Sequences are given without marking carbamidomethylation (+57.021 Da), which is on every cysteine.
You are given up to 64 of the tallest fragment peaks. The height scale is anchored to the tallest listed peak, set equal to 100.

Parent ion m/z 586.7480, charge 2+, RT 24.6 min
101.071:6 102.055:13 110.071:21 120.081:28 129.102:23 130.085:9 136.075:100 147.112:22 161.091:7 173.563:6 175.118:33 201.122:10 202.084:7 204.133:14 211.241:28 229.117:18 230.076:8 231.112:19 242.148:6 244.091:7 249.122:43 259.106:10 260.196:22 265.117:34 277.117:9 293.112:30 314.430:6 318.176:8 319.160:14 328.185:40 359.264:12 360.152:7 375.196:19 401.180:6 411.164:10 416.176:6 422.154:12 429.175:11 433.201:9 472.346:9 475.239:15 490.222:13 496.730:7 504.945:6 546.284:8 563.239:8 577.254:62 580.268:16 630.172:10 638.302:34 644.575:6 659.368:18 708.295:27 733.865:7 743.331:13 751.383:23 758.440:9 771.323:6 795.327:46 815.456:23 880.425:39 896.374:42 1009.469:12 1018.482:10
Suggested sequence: EFTSMSDAER
Estimated probability: 0.99
Elemental formula: C47H73N13O20S | Theoretical neutral mass: 1171.4816 Da | Precursor mass error: -0.1 ppm | Matched intensity: 30% | Backbone bonds with an ion: 7 of 9 | Source protein: Uncharacterized protein LOC116297105 (LOC116297105, A0A6P8I0S2) | Position in protein: 54-63 | Residues whose order the peaks leave open: E1-F2, A8-E9
Explained peaks:
y5: 577.254
y7: 795.327
a2: 249.122
y8: 896.374
y1: 175.118
imm F: 120.081
y6: 708.295
y3: 375.196
y4: 490.222
a1: 102.055
b2-H2O: 259.106
b2: 277.117
b3-H2O: 360.152

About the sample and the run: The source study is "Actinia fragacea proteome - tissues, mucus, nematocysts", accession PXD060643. The sample is from Actinia fragacea. The sample: extract: SDT buffer protein extract, trypsin digest. The proteins underwent trypsin digestion. Instrument | Q Exactive HF.